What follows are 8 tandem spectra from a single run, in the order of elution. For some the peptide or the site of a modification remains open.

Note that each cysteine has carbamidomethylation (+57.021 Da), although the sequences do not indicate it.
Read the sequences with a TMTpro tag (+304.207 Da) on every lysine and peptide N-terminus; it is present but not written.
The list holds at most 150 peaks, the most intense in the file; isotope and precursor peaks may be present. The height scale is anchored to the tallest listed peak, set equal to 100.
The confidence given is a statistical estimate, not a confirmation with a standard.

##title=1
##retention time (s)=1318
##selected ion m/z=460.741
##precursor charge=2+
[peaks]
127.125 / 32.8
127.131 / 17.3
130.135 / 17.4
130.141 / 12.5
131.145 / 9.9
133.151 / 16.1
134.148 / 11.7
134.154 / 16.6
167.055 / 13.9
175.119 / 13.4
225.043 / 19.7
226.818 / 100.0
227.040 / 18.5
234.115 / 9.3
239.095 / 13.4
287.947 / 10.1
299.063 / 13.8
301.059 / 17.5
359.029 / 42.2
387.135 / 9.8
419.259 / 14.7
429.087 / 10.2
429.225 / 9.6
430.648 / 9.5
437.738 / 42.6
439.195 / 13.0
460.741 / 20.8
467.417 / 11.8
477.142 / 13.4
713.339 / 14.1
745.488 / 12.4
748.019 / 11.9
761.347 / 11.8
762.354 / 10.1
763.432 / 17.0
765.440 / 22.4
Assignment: not identified

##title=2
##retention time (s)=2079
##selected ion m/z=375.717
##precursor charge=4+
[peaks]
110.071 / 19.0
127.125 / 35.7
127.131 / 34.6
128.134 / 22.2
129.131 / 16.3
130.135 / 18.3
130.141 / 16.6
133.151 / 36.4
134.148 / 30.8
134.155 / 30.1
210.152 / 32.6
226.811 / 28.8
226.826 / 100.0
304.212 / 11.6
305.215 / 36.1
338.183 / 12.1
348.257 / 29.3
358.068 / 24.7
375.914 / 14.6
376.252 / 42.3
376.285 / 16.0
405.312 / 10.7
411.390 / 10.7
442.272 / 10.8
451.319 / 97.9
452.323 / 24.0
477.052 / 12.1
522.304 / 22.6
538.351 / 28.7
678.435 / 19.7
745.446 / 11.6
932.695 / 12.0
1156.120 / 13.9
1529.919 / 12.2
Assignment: no peptide assigned

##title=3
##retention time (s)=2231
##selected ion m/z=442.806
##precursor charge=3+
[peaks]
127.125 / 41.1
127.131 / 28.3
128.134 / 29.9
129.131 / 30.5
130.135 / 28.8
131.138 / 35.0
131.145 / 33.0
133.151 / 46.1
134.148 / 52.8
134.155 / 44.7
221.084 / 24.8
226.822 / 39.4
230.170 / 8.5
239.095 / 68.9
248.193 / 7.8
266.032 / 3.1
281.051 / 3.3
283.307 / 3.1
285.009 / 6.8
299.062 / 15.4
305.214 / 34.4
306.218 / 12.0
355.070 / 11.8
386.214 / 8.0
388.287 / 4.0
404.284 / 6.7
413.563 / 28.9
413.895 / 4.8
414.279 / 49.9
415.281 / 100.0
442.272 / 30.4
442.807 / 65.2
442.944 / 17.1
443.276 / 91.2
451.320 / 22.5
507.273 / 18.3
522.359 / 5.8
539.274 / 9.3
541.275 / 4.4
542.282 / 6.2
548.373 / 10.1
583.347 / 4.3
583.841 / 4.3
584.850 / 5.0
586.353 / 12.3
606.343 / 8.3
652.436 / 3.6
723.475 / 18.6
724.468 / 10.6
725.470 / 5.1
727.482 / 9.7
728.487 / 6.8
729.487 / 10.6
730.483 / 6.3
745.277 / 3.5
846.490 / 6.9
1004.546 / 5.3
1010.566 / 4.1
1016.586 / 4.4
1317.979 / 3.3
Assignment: unidentified

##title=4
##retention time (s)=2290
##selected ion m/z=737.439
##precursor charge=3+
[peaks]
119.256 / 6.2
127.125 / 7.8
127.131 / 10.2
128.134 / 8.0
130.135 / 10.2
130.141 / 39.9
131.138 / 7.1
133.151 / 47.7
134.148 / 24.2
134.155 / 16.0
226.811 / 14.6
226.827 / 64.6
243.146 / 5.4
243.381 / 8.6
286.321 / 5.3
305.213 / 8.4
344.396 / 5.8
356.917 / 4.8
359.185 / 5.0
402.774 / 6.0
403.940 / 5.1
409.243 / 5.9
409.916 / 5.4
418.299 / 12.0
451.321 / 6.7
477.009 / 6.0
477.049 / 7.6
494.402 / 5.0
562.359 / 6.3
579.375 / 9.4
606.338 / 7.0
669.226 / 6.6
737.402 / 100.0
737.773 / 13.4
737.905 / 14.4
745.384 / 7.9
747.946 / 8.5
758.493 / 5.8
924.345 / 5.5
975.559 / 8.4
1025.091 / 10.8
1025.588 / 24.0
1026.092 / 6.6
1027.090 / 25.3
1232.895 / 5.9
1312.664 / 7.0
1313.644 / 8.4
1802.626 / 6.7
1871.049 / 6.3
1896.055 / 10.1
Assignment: not identified

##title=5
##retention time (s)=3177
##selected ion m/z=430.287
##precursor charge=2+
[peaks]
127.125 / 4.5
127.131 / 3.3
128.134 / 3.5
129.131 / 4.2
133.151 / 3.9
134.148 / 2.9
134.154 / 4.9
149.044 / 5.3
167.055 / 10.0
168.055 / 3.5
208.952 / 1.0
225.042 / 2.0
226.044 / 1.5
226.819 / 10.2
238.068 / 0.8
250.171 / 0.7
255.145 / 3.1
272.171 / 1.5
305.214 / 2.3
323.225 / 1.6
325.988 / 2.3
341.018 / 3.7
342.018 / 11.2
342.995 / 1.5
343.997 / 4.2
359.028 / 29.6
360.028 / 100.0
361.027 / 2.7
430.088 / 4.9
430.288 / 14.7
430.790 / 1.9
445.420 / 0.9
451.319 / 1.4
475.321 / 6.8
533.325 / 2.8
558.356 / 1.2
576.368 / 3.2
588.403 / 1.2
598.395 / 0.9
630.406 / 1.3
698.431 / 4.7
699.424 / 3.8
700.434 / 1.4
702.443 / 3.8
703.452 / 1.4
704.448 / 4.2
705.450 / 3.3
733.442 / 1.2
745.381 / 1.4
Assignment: no peptide assigned

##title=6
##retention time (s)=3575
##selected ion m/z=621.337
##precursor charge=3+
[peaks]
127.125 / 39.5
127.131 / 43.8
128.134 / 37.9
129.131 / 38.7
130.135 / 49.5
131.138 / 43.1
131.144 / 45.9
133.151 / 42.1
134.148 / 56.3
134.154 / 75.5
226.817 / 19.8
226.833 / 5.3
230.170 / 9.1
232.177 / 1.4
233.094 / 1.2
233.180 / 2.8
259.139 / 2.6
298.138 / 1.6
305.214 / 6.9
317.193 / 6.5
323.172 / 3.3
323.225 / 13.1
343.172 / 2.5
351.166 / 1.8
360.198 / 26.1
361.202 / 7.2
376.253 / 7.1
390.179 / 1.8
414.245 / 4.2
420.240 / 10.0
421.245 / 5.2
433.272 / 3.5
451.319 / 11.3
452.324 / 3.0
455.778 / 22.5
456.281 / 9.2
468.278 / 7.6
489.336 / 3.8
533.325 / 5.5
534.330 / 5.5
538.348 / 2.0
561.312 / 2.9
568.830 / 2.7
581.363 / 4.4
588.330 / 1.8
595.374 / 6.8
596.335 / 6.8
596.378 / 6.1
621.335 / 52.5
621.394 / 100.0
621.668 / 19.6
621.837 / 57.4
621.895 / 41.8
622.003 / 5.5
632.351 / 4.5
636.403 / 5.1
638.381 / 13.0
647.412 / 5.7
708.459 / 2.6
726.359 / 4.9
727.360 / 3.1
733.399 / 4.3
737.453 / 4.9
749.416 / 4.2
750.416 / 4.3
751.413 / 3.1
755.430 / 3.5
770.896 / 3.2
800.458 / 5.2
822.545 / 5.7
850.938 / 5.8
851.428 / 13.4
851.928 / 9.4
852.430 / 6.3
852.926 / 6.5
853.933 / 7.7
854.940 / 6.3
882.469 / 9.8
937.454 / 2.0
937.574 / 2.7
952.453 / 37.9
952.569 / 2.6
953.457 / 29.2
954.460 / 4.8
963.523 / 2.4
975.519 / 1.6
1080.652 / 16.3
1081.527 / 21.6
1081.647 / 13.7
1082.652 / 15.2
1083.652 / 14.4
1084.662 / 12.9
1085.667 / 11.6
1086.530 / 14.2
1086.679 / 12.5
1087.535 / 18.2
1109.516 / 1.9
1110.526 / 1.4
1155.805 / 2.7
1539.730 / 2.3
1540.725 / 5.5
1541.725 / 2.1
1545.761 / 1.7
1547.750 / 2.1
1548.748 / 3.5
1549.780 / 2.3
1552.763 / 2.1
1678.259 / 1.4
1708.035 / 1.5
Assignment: no peptide assigned

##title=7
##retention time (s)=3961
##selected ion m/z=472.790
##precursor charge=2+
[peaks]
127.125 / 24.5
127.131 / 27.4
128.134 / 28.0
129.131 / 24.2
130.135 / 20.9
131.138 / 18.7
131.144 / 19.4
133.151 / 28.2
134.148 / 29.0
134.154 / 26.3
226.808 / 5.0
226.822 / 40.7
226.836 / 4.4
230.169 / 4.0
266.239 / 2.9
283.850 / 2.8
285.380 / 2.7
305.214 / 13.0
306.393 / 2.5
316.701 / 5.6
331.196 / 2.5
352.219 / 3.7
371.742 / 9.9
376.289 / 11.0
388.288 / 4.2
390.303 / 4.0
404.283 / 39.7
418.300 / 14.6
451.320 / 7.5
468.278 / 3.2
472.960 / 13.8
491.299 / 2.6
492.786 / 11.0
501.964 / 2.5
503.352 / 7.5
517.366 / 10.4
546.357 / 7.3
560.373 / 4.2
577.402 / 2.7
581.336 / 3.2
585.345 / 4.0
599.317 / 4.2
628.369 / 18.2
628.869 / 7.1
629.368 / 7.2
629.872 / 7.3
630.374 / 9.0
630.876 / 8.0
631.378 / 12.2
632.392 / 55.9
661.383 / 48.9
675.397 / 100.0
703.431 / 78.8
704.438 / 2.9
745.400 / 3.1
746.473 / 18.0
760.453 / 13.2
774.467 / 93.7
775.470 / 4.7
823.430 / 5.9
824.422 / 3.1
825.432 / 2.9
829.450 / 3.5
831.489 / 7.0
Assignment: unidentified

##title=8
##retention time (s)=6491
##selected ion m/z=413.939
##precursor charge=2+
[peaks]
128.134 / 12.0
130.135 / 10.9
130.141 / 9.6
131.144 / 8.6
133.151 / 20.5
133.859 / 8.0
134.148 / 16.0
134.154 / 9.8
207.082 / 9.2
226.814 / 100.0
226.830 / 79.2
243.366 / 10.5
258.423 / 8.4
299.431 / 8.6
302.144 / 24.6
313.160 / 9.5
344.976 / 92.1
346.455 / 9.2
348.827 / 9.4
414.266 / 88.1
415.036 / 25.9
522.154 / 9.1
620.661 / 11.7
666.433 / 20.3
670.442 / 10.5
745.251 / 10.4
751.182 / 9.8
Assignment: no confident match

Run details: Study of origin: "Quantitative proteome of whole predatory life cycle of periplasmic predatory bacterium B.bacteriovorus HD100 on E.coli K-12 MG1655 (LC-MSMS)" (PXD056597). The analysed material came from Bdellovibrio bacteriovorus HD100. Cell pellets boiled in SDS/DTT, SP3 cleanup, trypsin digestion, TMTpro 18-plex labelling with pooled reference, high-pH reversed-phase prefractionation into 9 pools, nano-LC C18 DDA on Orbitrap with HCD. Sample conditions: strain: HD100 and K-12 MG1655; material: cell pellet; genotype: wild type; medium: Ca/HEPES buffer. Digestion of the proteins employed trypsin. The peptides were measured on Orbitrap Fusion Lumos.